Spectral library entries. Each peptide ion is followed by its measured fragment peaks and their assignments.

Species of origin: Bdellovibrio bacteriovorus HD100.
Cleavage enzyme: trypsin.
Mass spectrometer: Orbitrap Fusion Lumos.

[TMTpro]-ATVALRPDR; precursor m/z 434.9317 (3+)
<peaks>
175.119 / 66 <y1>
215.116 / 8
226.825 / 20
327.167 / 7
364.214 / 7 <y6(2+)>
369.188 / 9 <y3-H2O>
370.170 / 13 <y3-NH3>
376.251 / 20 <b1>
387.198 / 46 <y3>
413.748 / 8 <y7(2+)>
420.201 / 6
420.256 / 6
433.272 / 16
459.289 / 12 <b2-H2O>
464.272 / 10 <y8(2+)>
477.299 / 52 <b2>
499.790 / 7
526.272 / 16 <y4-NH3>
564.837 / 26 <b8(2+)>
571.325 / 100
573.330 / 92
576.367 / 29 <b3>
639.356 / 29 <y5-NH3>
644.295 / 6
647.404 / 21 <b4>
662.307 / 8
667.388 / 12
710.393 / 51 <y6-NH3>
753.424 / 12
766.456 / 6
809.463 / 22 <y7-NH3>
867.505 / 12
885.514 / 7
909.527 / 9 <y8-H2O>
910.510 / 29 <y8-NH3>
927.535 / 6 <y8>
967.530 / 16
971.545 / 15
974.548 / 7
981.548 / 12
</peaks>
Probability: 99%

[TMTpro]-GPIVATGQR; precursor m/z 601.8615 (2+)
<peaks>
226.825 / 22
230.170 / 6
233.180 / 3
243.390 / 2
286.151 / 4 <y2-NH3>
305.214 / 3 <intact tag>
310.211 / 3 <int. PIV>
323.227 / 3
326.146 / 5
343.173 / 3 <y3-NH3>
360.199 / 4 <y3>
362.235 / 9 <b1>
427.193 / 2
444.219 / 4 <y4-NH3>
515.257 / 3 <y5-NH3>
532.282 / 4 <y5>
544.378 / 5 <a3>
572.372 / 18 <b3>
579.850 / 4
592.856 / 4 <precursor-H2O(2+)>
631.352 / 5 <y6>
643.445 / 3 <a4>
671.440 / 16 <b4>
742.478 / 9 <b5>
745.379 / 3
841.488 / 11 <y8>
843.531 / 3 <b6>
852.386 / 2
853.394 / 4
898.513 / 5
900.552 / 3 <b7>
970.545 / 6
973.555 / 8
997.566 / 3
1024.555 / 11
1026.558 / 6
1041.580 / 100
1045.589 / 74
1047.597 / 37
1070.578 / 7
</peaks>
Probability: 99%

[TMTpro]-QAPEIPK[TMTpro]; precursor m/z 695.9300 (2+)
<peaks>
204.203 / 4
211.153 / 4
226.810 / 14
226.826 / 73
230.170 / 13
248.195 / 4
305.214 / 14 <intact tag>
376.251 / 6
387.238 / 7 <y4-NH3(2+)>
391.245 / 6
392.250 / 7
405.279 / 6 <a1>
415.763 / 11
424.767 / 19
433.273 / 58 <b1>
451.320 / 18 <y1>
476.315 / 11 <a2>
504.310 / 48 <b2>
508.347 / 4
548.320 / 6
548.372 / 100 <y2>
605.356 / 6
607.691 / 4
624.337 / 4
661.458 / 14 <y3>
668.342 / 7
730.404 / 33 <b4>
745.364 / 8
804.627 / 5
815.496 / 12 <a5>
843.488 / 45 <b5>
860.131 / 5
866.727 / 5
887.552 / 41 <y5>
958.588 / 11 <y6>
1065.168 / 5
1155.843 / 5
1229.717 / 21
1233.731 / 20
1235.736 / 15
</peaks>
Probability: 98%